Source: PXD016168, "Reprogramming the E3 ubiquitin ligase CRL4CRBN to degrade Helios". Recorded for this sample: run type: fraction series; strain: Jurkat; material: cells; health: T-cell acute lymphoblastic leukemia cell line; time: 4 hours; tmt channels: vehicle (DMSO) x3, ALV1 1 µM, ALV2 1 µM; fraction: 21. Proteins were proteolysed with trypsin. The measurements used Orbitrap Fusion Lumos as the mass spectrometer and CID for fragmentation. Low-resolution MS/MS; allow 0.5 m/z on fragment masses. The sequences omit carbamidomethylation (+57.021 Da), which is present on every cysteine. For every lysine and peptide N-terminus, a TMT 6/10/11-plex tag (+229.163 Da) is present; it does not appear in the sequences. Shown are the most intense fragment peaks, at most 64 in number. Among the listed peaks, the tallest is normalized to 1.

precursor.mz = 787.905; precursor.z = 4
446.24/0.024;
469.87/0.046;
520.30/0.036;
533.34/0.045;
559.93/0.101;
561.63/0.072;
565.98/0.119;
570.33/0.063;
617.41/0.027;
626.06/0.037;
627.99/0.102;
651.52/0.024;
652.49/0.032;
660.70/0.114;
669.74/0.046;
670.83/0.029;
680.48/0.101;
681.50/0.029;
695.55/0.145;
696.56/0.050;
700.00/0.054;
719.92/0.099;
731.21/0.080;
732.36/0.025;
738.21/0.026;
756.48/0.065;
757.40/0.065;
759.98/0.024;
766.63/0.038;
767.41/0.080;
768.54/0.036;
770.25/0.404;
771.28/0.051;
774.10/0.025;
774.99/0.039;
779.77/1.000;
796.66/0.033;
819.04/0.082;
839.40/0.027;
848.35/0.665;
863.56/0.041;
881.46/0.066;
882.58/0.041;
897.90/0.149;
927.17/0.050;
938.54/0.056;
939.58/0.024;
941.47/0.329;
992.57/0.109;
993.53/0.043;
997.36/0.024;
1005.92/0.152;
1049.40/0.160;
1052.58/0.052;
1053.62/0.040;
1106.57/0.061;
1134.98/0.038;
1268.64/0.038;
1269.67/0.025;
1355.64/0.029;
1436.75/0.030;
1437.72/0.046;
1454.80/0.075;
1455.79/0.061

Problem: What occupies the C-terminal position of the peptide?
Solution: Arginine [R].

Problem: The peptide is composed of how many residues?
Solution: 27 amino acid residues.

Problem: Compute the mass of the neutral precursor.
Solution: Multiplying (m/z − 1.00728) by 4 gives a neutral mass of 3147.591 Da.

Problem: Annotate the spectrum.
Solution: y6 at 695.55, y9 +PAE at 992.57, y13^2 at 731.21, y14^2 +P at 779.77, y15^2 +H at 848.35, y15^3 at 565.98, y16^2 +V at 897.90, y17^2 +S at 941.47, y17^3 at 627.99, y18^2 +E at 1005.92, y19^2 +S at 1049.40, b2 +SE at 446.24, b3 +S at 533.34, b4 +F at 680.48, b5 +S at 767.41, b6 +N at 881.46, b7 +G at 938.54, b8 +N at 1052.58, b10 +SE at 1268.64, b11 +S at 1355.64, b12 +V at 1454.80, b13^2 +H at 796.66, b18^3 at 719.92, b21^3 +PAE at 819.04, y15-H2O^3 at 559.93, b6-H2O at 863.56, b12-H2O at 1436.75, b12-NH3 at 1437.72, b4 isotope at 681.50, y6 isotope at 696.56, b5 isotope at 768.54, b6 isotope at 882.58, b7 isotope at 939.58, y9 isotope at 993.53, b8 isotope at 1053.62, b10 isotope at 1269.67, b12 isotope at 1455.79

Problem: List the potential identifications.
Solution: SESFSNGNSESVHPALQRPAEPQVPVR - high

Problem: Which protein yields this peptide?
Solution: Mitogen-activated protein kinase kinase kinase kinase 4 (MAP4K4, O95819), residues 600 to 626.